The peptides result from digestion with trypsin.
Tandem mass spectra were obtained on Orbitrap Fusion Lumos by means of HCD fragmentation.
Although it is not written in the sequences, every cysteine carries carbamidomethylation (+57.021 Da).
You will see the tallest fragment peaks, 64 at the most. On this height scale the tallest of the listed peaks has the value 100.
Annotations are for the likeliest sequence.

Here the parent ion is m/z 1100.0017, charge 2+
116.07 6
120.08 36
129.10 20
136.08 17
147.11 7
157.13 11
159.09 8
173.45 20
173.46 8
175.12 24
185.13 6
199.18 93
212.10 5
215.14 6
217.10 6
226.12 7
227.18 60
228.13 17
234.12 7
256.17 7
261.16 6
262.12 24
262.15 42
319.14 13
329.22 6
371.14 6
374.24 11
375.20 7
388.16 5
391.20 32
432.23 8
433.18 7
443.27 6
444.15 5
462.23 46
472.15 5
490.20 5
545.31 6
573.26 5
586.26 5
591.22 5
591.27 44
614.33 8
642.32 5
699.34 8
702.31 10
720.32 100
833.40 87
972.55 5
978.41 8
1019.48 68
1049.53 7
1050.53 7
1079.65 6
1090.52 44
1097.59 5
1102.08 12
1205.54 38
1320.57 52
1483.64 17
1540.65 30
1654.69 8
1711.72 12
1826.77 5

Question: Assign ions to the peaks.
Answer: 175.12 y1+, 262.15 y2+, 391.20 y3+, 462.23 y4+, 591.27 y5+, 720.32 y6+, 833.40 y7+, 1019.48 y8+, 1090.52 y9+, 1205.54 y10+, 1320.57 y11+, 1483.64 y12+, 1540.65 y13+, 1654.69 y14+, 1711.72 y15+, 227.18 b2+, 374.24 b3+, 545.31 b5+, 573.26 y5-H2O+, 702.31 y6-H2O+, 978.41 y17-NH3++, 642.32 b6-NH3+, 699.34 b7-NH3+, 199.18 a2+, 234.12 int. FN-CO, 261.16 int. IF, 262.12 int. FN, 319.14 int. FNG, 375.20 int. IFN, 432.23 int. IFNG, 433.18 int. FNGN, 120.08 imm. F, 136.08 imm. Y, 159.09 imm. W

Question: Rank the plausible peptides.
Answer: IIFNGNGYDDAWIEEAESR
Certainty: confident

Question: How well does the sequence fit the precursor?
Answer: A theoretical m/z of 1100.0031 puts the error at -1.3 ppm.

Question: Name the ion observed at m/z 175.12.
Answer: What appears at m/z 175.12 is y1+, namely the last residue (R), charge 1+.

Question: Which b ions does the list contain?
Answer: b2, b3 and b5.

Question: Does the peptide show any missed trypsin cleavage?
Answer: The peptide contains none.